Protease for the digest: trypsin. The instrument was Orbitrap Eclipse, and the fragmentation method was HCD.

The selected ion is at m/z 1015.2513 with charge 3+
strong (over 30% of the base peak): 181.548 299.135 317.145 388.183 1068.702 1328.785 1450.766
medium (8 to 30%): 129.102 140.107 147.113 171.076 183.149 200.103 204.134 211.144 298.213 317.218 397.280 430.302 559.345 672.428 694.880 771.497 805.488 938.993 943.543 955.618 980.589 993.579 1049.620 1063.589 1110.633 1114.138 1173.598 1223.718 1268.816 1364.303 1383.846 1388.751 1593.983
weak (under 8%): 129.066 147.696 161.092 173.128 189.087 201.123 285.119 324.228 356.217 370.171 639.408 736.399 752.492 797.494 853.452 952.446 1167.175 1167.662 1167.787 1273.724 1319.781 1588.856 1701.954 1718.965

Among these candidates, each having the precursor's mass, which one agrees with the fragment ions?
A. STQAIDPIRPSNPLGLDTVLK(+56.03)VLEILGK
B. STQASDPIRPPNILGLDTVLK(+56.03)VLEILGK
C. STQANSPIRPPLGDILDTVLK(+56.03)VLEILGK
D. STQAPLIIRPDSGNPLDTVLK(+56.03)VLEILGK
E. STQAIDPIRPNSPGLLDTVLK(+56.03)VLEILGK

Answer D: STQAPLIIRPDSGNPLDTVLK(+56.03)VLEILGK.

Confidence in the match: 0.90
Interpreted peaks: 147.11 (y1) | 204.13 (y2) | 317.22 (y3) | 430.30 (y4) | 559.35 (y5) | 672.43 (y6) | 771.50 (y7) | 955.62 (y8) | 1068.70 (y9) | 1268.82 (y11) | 1383.85 (y12) | 1593.98 (y14) | 797.49 (y14++) | 1110.63 (y20++) | 1167.18 (y21++) | 1223.72 (y22++) | 1328.79 (y24++) | 1364.30 (y25++) | 189.09 (b2) | 317.15 (b3) | 388.18 (b4) | 980.59 (b9) | 1450.77 (b14) | 938.99 (b18++) | 129.10 (y1-H2O) | 1319.78 (y24-H2O++) | 171.08 (b2-H2O) | 299.14 (b3-H2O) | 370.17 (b4-H2O) | 161.09 (a2) | 173.13 (internal-TV-CO) | 183.15 (internal-PL-CO) | 200.10 (internal-QA) | 201.12 (internal-TV) | 211.14 (internal-PL) | 298.21 (internal-LK(+56.03)) | 324.23 (internal-PLI) | 356.22 (internal-LEI) | 397.28 (internal-VLK(+56.03))